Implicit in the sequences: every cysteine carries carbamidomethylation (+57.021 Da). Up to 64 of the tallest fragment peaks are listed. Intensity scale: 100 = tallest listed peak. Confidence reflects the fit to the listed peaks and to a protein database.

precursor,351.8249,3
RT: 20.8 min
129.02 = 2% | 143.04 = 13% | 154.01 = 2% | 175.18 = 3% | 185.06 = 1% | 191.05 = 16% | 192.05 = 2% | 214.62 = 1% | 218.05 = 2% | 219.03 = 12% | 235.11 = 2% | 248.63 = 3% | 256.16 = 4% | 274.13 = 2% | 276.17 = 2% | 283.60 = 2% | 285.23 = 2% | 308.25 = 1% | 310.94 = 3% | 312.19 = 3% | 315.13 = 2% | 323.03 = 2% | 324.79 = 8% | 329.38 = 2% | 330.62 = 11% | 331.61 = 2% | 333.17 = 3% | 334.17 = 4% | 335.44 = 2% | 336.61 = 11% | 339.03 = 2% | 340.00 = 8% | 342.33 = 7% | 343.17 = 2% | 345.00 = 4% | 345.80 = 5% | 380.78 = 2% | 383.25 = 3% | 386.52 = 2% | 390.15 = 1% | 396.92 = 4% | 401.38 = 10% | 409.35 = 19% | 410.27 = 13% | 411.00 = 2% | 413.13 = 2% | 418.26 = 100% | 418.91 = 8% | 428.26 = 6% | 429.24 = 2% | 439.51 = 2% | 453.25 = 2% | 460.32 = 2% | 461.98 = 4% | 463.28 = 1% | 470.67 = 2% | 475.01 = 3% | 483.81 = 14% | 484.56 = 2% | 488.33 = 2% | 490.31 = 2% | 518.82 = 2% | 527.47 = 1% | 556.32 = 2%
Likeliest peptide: SMFHTQM(ox)R
Estimated confidence: 65%
Also possible: SM(ox)FHTQMR (confidence 25%)
Neutral mass: 1052.453 Da
Fragment annotation (top candidate):
y1 175.18
a2 191.05
b2 219.03
y4++ 276.17
y6-H2O++ 409.35
y6++ 418.26
y7++ 483.81

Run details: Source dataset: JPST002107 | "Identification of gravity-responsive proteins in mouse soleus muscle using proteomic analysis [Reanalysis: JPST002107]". Biological source: Mus musculus. Sample details: strain: C57BL/6J; material: soleus muscle; treatment: hypergravity. Proteolysis was carried out with trypsin. What were the spectra measured on? LTQ Orbitrap Elite. Fragments were measured at unit resolution, so match them within 0.5 m/z.